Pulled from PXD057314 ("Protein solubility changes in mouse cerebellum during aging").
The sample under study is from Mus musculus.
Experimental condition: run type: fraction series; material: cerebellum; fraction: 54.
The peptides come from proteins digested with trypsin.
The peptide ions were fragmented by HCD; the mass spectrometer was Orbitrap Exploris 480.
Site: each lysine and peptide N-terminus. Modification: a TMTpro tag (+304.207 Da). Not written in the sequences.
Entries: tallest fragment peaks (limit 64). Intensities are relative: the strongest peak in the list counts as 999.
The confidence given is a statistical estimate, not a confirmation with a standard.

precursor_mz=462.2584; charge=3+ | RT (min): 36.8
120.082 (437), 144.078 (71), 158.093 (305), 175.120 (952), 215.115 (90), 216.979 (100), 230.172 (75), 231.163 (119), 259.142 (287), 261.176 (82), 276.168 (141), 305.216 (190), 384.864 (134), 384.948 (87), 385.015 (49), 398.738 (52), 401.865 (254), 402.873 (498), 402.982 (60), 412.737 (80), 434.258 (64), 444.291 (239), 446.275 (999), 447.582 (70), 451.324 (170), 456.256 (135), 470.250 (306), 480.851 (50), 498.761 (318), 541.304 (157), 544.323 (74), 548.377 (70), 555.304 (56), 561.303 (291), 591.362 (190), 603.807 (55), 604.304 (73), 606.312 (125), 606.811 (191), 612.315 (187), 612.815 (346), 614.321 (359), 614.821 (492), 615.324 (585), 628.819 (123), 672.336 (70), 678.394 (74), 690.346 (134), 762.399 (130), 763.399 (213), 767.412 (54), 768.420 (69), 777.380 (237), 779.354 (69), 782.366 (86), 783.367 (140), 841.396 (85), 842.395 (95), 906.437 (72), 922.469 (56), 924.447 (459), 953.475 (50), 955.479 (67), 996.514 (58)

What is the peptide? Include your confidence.
RFSEDGITR 0.99

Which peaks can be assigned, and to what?
imm. F: 120.082
y1-NH3: 158.093
y1: 175.120
b1^2+: 231.163
y2-NH3: 259.142
y2: 276.168
whole tag: 305.216
b4^2+: 412.737
y4: 446.275
parent-H2O^3+: 456.256
b5^2+: 470.250
b6^2+: 498.761
b7^2+: 555.304
y5: 561.303
b2-NH3: 591.362
y6-H2O: 672.336
b3-NH3: 678.394
y6: 690.346
y7: 777.380
y8-H2O: 906.437
b5-NH3: 922.469
y8: 924.447
b6: 996.514

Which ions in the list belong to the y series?
y1, y2, y4, y5, y6, y7 and y8.